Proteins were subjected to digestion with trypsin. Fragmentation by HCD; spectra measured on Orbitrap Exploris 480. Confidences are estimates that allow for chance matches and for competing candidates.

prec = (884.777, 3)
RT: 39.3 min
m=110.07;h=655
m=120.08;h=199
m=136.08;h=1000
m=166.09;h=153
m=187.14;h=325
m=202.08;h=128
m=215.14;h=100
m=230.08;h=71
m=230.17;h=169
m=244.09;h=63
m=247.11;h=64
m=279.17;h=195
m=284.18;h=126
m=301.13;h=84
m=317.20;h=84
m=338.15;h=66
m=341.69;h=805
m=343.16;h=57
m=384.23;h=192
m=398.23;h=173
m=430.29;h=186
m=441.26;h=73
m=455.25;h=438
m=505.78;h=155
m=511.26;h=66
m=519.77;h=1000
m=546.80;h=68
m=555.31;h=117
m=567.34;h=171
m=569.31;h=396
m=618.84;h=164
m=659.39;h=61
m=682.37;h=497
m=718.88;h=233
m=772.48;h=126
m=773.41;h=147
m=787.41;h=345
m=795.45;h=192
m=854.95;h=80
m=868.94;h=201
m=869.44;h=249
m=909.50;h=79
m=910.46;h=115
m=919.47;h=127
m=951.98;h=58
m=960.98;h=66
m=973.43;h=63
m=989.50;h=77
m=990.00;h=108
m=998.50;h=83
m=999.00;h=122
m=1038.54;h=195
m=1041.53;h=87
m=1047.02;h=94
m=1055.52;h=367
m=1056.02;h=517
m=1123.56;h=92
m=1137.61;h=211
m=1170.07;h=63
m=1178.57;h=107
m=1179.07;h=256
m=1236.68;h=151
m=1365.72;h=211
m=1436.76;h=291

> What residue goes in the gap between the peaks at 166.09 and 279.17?
The step is 113.08; leucine or isoleucine (L/I) has residue mass 113.08 and matches it.

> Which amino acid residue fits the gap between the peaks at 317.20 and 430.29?
Delta = 113.09; match: leucine or isoleucine (L/I) (residue mass 113.08).

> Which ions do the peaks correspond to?
166.09 is y1 +F, 279.17 is y2 +I, 317.20 is b1 +(+229.16)-S, 430.29 is b2 +L, 567.34 is b3 +H, 284.18 is b3^2, 682.37 is b4 +D, 341.69 is b4^2, 795.45 is b5 +I, 398.23 is b5^2, 909.50 is b6 +N, 455.25 is b6^2, 1038.54 is b7 +E, 519.77 is b7^2, 1137.61 is b8 +V, 569.31 is b8^2, 1236.68 is b9 +V, 618.84 is b9^2, 1365.72 is b10 +E, 1436.76 is b11 +A, 718.88 is b11^2, 787.41 is b12^2 +H, 868.94 is b13^2 +Y, 919.47 is b14^2 +T, 998.50 is b16^2 +TG, 1055.52 is b17^2 +N, 511.26 is b7-NH3^2, 910.46 is b14-H2O^2, 960.98 is b15-H2O^2, 989.50 is b16-H2O^2, 990.00 is b16-NH3^2, 1047.02 is b17-NH3^2, 1178.57 is b19-H2O^2, 1179.07 is b19-NH3^2, 187.14 is internal TI-CO, 215.14 is internal TI, 244.09 is internal NE, 301.13 is internal HY, 338.15 is internal EAH, 343.16 is internal DIN, 110.07 is H immonium, 120.08 is F immonium, 136.08 is Y immonium, 230.17 is tag ion, 869.44 is b13^2+i, 999.00 is b16^2+i, 1056.02 is b17^2+i

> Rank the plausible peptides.
(+229.16)-SLHDINEVVEAHYTTGNYTIF, 0.99